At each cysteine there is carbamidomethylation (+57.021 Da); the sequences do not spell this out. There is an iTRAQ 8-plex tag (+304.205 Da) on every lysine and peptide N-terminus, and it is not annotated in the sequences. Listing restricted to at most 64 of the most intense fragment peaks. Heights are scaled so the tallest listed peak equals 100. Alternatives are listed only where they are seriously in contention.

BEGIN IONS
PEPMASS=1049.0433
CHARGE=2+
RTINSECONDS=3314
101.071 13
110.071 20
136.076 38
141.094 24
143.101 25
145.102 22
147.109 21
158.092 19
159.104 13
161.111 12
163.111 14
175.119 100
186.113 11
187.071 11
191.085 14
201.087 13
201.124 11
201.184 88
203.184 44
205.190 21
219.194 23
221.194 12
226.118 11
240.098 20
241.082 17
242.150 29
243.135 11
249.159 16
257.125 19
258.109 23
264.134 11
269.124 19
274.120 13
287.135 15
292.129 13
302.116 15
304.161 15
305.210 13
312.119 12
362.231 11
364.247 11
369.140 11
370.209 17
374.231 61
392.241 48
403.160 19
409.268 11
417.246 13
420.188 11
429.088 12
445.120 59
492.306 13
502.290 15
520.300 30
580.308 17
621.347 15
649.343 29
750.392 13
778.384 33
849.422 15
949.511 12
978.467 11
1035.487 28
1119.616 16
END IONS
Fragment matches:
imm Q 101.071
imm Y 136.076
y1-NH3 158.092
y1 175.119
int(AEG-H2O) 240.098
int(AEG) 258.109
y2-NH3 287.135
y2 304.161
intact tag 305.210
a1 364.247
int(LQQ) 370.209
b1 392.241
y3 417.246
int(QQY) 420.188
a2 492.306
b2-H2O 502.290
b2 520.300
y4 580.308
a3 621.347
b3 649.343
a4 750.392
b4 778.384
b5 849.422
y7 949.511
b6 978.467
b7 1035.487
y9 1119.616
Peptide: SQEEAEGILQQYIER
Estimated confidence: 99%
Modified residues: only the fixed ones
Molecular formula: C83[13C]7H145N24[15N]O32
Calculated mass: 2096.0693 Da
Share of listed intensity explained: 44%
Bond coverage: 12 of 14
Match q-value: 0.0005
From protein: LIM and calponin homology domains 1 (Limch1, A0A8I5XVC5)
Protein positions: 885-899
Order taken from the database: L9-Q11

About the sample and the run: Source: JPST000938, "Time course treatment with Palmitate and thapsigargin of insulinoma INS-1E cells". organism=Rattus rattus. Experimental condition: material: INS-1E insulinoma cells; strain: INS-1E. The digesting enzyme was trypsin. Tandem mass spectra were obtained on LTQ Orbitrap Velos by means of HCD fragmentation.